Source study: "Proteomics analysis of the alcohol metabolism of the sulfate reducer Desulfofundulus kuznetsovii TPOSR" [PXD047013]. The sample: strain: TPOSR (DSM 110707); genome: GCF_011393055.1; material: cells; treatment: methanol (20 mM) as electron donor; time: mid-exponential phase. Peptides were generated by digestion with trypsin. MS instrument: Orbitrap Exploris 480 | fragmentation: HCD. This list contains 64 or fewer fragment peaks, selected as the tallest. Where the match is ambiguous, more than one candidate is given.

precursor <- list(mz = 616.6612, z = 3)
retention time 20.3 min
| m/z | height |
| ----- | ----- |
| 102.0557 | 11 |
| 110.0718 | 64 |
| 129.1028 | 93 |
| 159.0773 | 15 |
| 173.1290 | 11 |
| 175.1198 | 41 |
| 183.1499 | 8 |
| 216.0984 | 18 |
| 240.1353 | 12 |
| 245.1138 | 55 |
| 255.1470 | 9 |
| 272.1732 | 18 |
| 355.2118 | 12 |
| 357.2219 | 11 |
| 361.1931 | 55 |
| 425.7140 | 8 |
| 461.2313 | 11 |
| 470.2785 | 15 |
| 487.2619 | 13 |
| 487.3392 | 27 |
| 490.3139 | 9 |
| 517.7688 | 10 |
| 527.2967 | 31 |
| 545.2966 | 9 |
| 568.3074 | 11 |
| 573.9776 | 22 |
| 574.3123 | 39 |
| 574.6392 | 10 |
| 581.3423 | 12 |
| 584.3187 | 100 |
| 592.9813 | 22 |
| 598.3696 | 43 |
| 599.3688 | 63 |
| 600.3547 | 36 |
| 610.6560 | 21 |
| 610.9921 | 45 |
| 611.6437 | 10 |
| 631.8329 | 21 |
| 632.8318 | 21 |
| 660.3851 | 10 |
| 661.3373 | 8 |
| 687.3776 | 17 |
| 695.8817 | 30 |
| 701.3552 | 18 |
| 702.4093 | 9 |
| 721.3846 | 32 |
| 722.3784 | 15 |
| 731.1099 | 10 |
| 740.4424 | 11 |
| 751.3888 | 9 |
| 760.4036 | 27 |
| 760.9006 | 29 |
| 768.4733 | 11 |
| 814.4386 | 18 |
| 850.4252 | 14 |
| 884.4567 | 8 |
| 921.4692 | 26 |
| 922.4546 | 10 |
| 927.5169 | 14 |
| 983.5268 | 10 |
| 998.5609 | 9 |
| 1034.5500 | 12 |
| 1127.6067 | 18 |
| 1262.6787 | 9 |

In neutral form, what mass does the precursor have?
1846.962 Da = 3 × (m/z − 1.00728).

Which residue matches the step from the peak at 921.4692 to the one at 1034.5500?
The distance between the peaks is 113.0808, which fits the residue mass of leucine or isoleucine (L/I), 113.0841.

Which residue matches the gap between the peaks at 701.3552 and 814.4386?
Peak-to-peak difference 113.0834; matches leucine or isoleucine (L/I), residue mass 113.0841.

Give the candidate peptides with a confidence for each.
  AGSLEKDLLAEHGGPTPR - 0.99

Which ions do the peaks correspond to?
imm. E at 102.0557, imm. H at 110.0718, y1 at 175.1198, b3 at 216.0984, y2-NH3 at 255.1470, y2 at 272.1732, y3-H2O at 355.2118, y7^2 at 361.1931, y8^2 at 425.7140, y9^2 at 461.2313, y4 at 470.2785, y10^2 at 517.7688, y5 at 527.2967, b6-H2O at 568.3074, y16^3 at 573.9776, y11^2 at 574.3123, y6 at 584.3187, y17^3 at 592.9813, parent-H2O^3 at 610.6560, parent-NH3^3 at 610.9921, y12^2 at 631.8329, b12^2 at 632.8318, b13^2 at 661.3373, y13-NH3^2 at 687.3776, y13^2 at 695.8817, b7 at 701.3552, y7 at 721.3846, y14-H2O^2 at 751.3888, y14^2 at 760.4036, y14^2 M+1 at 760.9006, b8 at 814.4386, y8 at 850.4252, y9 at 921.4692, b9 at 927.5169, b10 at 998.5609, y10 at 1034.5500, b11 at 1127.6067, y12 at 1262.6787